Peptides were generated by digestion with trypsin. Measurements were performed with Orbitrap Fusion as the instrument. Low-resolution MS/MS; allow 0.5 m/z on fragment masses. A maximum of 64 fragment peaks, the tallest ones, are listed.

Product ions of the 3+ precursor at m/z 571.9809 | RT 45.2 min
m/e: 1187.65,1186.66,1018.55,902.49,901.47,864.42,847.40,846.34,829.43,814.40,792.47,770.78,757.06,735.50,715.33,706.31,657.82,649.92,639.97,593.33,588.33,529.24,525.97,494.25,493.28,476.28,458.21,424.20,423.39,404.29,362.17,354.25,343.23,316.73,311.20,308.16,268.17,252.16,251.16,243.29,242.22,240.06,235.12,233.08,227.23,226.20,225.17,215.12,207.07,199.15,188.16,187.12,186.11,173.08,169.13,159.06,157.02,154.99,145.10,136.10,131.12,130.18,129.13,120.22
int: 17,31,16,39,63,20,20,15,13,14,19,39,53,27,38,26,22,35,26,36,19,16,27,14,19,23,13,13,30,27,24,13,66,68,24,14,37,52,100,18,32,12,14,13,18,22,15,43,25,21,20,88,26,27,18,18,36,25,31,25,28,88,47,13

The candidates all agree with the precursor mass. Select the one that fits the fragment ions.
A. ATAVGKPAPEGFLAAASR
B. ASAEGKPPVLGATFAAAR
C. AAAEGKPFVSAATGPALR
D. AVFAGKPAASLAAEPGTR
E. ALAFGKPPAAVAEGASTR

A, i.e. ATAVGKPAPEGFLAAASR.

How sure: high
Fragment assignments:
404.29	y4
588.33	y6 +LA
735.50	y7 +F
792.47	y8 +G
1018.55	y10 +PE
1186.66	y12 +PA
657.82	y13²⁺ +K
173.08	b2 +AT
343.23	b4 +AV
770.78	b17²⁺
157.02	y1-H2O
226.20	b3-H2O
145.10	a2
458.21	y14³⁺ or y5-NH3
120.22	F immonium
1187.65	y12 M+1